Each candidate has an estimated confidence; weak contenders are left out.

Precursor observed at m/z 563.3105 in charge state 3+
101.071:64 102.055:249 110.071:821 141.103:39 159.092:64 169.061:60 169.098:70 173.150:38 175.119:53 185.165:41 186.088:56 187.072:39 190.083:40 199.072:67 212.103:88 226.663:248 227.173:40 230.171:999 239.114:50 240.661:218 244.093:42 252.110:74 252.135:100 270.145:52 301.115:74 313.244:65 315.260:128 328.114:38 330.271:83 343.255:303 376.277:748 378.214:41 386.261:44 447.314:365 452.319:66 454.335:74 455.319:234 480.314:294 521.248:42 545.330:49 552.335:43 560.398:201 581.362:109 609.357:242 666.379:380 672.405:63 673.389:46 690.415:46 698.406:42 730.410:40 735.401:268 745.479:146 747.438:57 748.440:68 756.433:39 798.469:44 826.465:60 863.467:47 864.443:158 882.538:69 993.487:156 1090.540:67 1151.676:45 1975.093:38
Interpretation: K[+229.1629]PNEGADGQWK[+229.1629]
Match probability: 0.80
Could also be: [+229.1629]-KPNEGADGQWK[+229.1629], probability 0.15
Organism: Homo sapiens
Observed mass: 1686.910 Da
Assigned peaks, assuming the first: 376.277 -> y1; 690.415 -> y3; 747.438 -> y4; 455.319 -> b2; 698.406 -> b4; 378.214 -> b5²⁺; 826.465 -> b6; 545.330 -> y2-NH3; 672.405 -> y3-H2O; 673.389 -> y3-NH3; 730.410 -> y4-NH3; 552.335 -> b3-NH3; 330.271 -> a1; 798.469 -> a6; 101.071 -> immonium Q; 102.055 -> immonium E; 159.092 -> immonium W; 230.171 -> whole tag

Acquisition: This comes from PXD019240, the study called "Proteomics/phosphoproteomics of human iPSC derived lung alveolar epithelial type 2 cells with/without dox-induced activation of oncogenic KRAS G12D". Biological source: Homo sapiens. Protease: trypsin. The mass spectrometer was Q Exactive HF-X. Fragments with a clear isotope pattern were recalculated as singly charged ions.